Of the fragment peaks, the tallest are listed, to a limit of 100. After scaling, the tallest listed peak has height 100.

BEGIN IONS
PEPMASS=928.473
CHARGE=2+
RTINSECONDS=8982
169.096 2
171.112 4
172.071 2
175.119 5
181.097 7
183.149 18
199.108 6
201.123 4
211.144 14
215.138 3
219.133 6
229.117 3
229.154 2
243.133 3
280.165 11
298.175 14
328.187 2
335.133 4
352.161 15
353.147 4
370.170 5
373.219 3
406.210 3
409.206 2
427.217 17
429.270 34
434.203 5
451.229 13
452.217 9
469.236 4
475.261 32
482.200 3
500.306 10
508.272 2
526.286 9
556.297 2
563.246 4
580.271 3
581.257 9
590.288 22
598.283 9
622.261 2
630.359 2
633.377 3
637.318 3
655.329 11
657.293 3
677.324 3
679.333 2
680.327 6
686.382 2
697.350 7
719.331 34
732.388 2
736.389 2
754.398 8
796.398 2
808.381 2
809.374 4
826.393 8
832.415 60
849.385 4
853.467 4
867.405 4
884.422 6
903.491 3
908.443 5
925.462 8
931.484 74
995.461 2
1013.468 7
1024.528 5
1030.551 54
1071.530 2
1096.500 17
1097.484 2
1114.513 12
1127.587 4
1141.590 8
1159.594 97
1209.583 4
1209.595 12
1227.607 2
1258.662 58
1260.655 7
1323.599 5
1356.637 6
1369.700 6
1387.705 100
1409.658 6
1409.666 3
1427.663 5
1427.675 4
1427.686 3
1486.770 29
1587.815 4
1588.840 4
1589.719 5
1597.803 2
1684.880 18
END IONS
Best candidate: GNPTVEVEVVLEDGTAAR (0.99)
Modifications: none | Protein's organism: Schaalia odontolytica | Precursor neutral mass: 1854.931 Da | Stretches of unproven order: G1-N2, G14-A17
Assignments: 171.112 [internal PT-CO], 172.071 [b2], 175.119 [y1], 181.097 [internal PT-H2O], 199.108 [internal PT], 201.123 [internal TV], 215.138 [internal LE-CO], 229.117 [internal VE], 243.133 [internal LE], 280.165 [internal PTV-H2O], 298.175 [internal PTV], 328.187 [internal VEV], 352.161 [b4-H2O], 353.147 [b4-NH3], 370.170 [b4], 427.217 [internal PTVE], 451.229 [b5-H2O], 452.217 [b5-NH3], 469.236 [b5], 475.261 [y5], 526.286 [internal PTVEV], 580.271 [b6-H2O], 581.257 [b6-NH3], 590.288 [y6], 598.283 [b6], 655.329 [internal PTVEVE], 679.333 [b7-H2O], 680.327 [b7-NH3], 697.350 [b7], 719.331 [y7], 808.381 [b8-H2O], 809.374 [b8-NH3], 826.393 [b8], 832.415 [y8], 908.443 [b9-NH3], 925.462 [b9], 931.484 [y9], 1024.528 [b10], 1030.551 [y10], 1141.590 [y11-H2O], 1159.594 [y11], 1258.662 [y12], 1369.700 [y13-H2O], 1387.705 [y13], 1486.770 [y14], 1587.815 [y15], 1684.880 [y16]

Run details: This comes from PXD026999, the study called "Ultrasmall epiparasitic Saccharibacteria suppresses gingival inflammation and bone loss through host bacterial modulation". The sample originates from Schaalia odontolytica. Conditions of this sample: material: cell wall; medium: brain heart infusion (BHI) broth; time: 24 h growth; extract: mutanolysin-released cell wall proteins. Cleavage enzyme: trypsin. Source instrument: Orbitrap Fusion.